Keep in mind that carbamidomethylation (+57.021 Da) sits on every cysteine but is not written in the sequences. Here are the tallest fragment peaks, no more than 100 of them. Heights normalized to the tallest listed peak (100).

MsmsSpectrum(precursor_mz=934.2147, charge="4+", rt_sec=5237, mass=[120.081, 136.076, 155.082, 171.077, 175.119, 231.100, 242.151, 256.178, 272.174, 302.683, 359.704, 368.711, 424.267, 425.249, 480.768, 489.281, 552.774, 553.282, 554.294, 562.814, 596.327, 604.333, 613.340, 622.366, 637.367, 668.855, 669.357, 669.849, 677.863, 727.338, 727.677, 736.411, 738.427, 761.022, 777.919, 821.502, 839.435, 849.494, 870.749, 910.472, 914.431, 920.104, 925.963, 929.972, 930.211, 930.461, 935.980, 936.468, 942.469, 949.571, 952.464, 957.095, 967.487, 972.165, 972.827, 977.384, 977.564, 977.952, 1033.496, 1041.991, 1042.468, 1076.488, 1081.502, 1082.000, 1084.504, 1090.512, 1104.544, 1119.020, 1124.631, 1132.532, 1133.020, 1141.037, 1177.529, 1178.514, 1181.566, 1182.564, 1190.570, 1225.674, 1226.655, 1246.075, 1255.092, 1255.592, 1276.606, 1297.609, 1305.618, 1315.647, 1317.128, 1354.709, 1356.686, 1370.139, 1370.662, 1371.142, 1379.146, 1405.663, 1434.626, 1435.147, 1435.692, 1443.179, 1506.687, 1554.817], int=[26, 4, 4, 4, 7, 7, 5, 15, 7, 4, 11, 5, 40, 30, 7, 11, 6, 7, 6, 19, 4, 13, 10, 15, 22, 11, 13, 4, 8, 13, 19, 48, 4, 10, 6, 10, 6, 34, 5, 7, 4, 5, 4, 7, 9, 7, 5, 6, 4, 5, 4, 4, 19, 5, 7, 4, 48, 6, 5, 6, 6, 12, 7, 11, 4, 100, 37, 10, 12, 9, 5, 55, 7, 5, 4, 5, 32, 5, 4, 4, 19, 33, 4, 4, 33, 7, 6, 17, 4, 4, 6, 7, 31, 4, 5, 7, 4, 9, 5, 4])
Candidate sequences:
* RVPAPTNLQFTEVTPESFRGTWDHGASDVSLYR | 99%
PTMs: none | Elemental formula: C166H249N47O52 | Mass error: +0.3 ppm | Explained intensity: 82% | Backbone bonds with an ion: 20 of 32 | Protein match: Collagen alpha-1(XII) chain (Col12a1, Q60847) | Organism: Mus musculus | Precursor neutral mass: 3732.830 Da | Residues whose order the peaks leave open: R1-V2, P3-A4, P5-T6, E16-G20, W22-D23, S27-D28, V29-Y32
Peaks accounted for:
- y1, 175.12
- y5, 637.37
- y7, 839.44
- y8, 910.47
- y9, 967.49
- y10, 1104.54
- y10^2+, 552.77
- y12, 1405.66
- y13, 1506.69
- y18^2+, 1041.99
- y19^2+, 1090.51
- y19^3+, 727.34
- y20^2+, 1141.04
- y20^3+, 761.02
- y21^2+, 1190.57
- y22^2+, 1255.09
- y23^2+, 1305.62
- y23^3+, 870.75
- y24^2+, 1379.15
- y25^2+, 1443.18
- b2, 256.18
- b4, 424.27
- b6, 622.37
- b7, 736.41
- b7^2+, 368.71
- b8, 849.49
- b8^2+, 425.25
- b9, 977.56
- b9^2+, 489.28
- b10, 1124.63
- b10^2+, 562.81
- b11, 1225.67
- b11^2+, 613.34
- b12, 1354.71
- b12^2+, 677.86
- b14, 1554.82
- b14^2+, 777.92
- b23^2+, 1315.65
- y19-H2O^2+, 1081.50
- y19-NH3^2+, 1082.00
- y20-NH3^2+, 1132.53
- y21-H2O^2+, 1181.57
- y22-H2O^2+, 1246.08
- y24-H2O^2+, 1370.14
- b2-NH3^2+, 120.08
- b6-H2O^2+, 302.68
- b7-H2O^2+, 359.70
- b9-NH3^2+, 480.77
- b10-NH3^2+, 554.29
- b11-H2O^2+, 604.33
- b12-H2O^2+, 668.86
- b12-NH3^2+, 669.36
- b17-NH3^2+, 925.96
- a8, 821.50
- precursor-NH3^4+, 929.97
- internal TE, 231.10
- internal LQ, 242.15
- imm(Y), 136.08
- y19^3+ isotope, 727.68
- y22^2+ isotope, 1255.59

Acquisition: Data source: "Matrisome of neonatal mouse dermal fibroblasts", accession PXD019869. Source species: Mus musculus. Sample conditions: material: extracellular matrix deposited by neonatal dermal fibroblasts; genotype: Spag17 heterozygous; extract: decellularized matrix, urea solubilized, deglycosylated, Lys-C/trypsin digest. Proteins were digested with trypsin. Spectra were acquired on LTQ Orbitrap Velos.